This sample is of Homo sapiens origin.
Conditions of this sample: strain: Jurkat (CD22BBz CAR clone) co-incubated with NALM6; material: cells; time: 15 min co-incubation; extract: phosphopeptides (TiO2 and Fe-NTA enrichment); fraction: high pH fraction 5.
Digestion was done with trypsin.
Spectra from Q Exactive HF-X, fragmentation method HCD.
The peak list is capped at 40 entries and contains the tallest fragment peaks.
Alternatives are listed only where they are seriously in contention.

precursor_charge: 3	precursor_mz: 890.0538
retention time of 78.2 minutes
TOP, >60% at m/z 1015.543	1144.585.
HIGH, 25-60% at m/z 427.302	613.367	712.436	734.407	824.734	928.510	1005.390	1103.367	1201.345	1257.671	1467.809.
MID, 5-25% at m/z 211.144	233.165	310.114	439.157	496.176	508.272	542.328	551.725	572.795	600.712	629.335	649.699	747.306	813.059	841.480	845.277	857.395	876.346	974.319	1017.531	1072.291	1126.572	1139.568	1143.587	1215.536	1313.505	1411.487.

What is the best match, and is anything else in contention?
- GHDEGS[+79.9663]S[+79.9663]LEEPLIESSEVADNR[+6.0201]K[+4.0251] (confidence 99%)

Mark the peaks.
* 211.144 = int(PL)
* 310.114 = b3
* 427.302 = y3
* 439.157 = b4
* 496.176 = b5
* 508.272 = y9(2+)
* 542.328 = y4
* 572.795 = y10(2+)
* 600.712 = b11-98(2+)
* 613.367 = y5
* 629.335 = y11(2+)
* 649.699 = b11(2+)
* 712.436 = y6
* 734.407 = y13(2+)
* 841.480 = y7
* 845.277 = b8-98
* 857.395 = p-98(3+)
* 928.510 = y8
* 974.319 = b9-98
* 1015.543 = y9
* 1072.291 = b9
* 1103.367 = b10-98
* 1126.572 = y10-18
* 1144.585 = y10
* 1201.345 = b10
* 1257.671 = y11
* 1313.505 = b12-98
* 1411.487 = b12
* 1467.809 = y13

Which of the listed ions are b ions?
b3, b4, b5, b9, b10, b11 and b12.

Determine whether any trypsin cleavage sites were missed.
Zero missed sites.

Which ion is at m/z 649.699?
Ion b11(2+) is the peak at m/z 649.699: the first 11 residues (GHDEGSSLEEP), charge 2+.

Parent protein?
Zinc finger protein Helios (IKZF2, Q9UKS7), residues 73 to 95.